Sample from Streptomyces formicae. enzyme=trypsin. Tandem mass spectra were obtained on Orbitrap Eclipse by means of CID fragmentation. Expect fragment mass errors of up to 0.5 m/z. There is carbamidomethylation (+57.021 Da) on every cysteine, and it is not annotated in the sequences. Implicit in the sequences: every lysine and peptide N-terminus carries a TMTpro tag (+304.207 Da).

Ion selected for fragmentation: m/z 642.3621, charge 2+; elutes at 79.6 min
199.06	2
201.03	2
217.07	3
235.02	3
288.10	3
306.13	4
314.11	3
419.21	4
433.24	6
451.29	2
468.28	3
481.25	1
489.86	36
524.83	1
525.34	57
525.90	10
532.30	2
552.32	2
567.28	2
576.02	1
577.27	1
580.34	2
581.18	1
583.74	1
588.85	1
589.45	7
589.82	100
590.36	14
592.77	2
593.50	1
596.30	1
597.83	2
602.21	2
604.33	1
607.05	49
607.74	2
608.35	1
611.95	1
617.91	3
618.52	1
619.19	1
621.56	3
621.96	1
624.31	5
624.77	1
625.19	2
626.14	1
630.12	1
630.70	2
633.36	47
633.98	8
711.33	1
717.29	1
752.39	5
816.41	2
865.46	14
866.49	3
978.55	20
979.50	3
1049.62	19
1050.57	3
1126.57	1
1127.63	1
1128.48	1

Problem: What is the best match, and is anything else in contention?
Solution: YVGQILAES [99%]

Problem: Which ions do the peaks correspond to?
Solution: [(633.36, "prec-H2O++"), (978.55, "b6"), (1049.62, "b7"), (865.46, "b5"), (752.39, "b4"), (624.31, "b3"), (419.21, "y4"), (306.13, "y3"), (235.02, "y2"), (979.50, "b6 isotope"), (1050.57, "b7 isotope"), (288.10, "y3-H2O"), (866.49, "b5 isotope"), (217.07, "y2-H2O"), (468.28, "b1")]